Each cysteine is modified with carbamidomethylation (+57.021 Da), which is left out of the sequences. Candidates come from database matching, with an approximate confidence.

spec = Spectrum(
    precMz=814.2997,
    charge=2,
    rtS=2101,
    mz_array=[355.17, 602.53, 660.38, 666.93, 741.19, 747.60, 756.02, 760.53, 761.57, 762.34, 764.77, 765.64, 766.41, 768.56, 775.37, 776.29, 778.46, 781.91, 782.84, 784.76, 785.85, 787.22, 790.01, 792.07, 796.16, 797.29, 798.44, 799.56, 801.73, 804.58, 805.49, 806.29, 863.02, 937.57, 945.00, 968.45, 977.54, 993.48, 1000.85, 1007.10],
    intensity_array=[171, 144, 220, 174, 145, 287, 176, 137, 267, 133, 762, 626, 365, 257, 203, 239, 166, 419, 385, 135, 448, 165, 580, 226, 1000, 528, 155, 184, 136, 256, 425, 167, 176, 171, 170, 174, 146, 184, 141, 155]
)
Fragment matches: 968.45 -> y9; 660.38 -> b6; 747.60 -> b7; 355.17 -> b3-H2O; 805.49 -> precursor-H2O++
Peptide candidates: {"MQLASESADDDDEDS": "60%", "anything else": "40%"}
Observed mass: 1626.585 Da

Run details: Source species: Rattus norvegicus. Conditions of this sample: material: neonatal rat cardiomyocytes, membrane protein fraction. The digestion used trypsin. Acquired on Orbitrap Fusion Lumos. Fragment m/z values are accurate only to about 0.5.